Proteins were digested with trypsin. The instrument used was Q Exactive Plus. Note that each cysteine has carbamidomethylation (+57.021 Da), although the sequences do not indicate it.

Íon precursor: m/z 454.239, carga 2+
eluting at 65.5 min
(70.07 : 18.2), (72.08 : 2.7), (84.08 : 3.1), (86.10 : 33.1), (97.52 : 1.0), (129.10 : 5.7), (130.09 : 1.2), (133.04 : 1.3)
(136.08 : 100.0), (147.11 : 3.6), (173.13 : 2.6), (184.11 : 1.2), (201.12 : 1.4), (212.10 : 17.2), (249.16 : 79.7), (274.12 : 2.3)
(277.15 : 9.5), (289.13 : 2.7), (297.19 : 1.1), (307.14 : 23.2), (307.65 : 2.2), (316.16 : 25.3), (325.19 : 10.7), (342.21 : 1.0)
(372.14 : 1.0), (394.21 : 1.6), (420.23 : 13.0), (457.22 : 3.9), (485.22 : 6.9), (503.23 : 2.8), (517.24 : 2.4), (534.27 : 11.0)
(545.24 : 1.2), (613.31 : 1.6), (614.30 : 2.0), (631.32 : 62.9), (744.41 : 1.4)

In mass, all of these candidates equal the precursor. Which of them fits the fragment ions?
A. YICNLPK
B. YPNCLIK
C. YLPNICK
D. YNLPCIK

C, which is YLPNICK. Compare the matched b and y ions: 5 for A, 2 for B, 8 for C and 3 for D.

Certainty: very strong
Interpreted peaks:
mz,ion
70.07,immonium P
84.08,immonium K-17
86.10,immonium L/I
129.10,y1-18
130.09,y1-17
133.04,immonium C(cam)
136.08,immonium Y
147.11,y1
184.11,internal PN-28
212.10,internal PN
249.16,a2
274.12,internal IC
277.15,b2
289.13,y2-18
307.14,y2
307.65,y5-17(2+)
316.16,y5(2+)
325.19,internal LPN
420.23,y3
485.22,internal PNIC
517.24,y4-17
534.27,y4
614.30,y5-17
631.32,y5
744.41,y6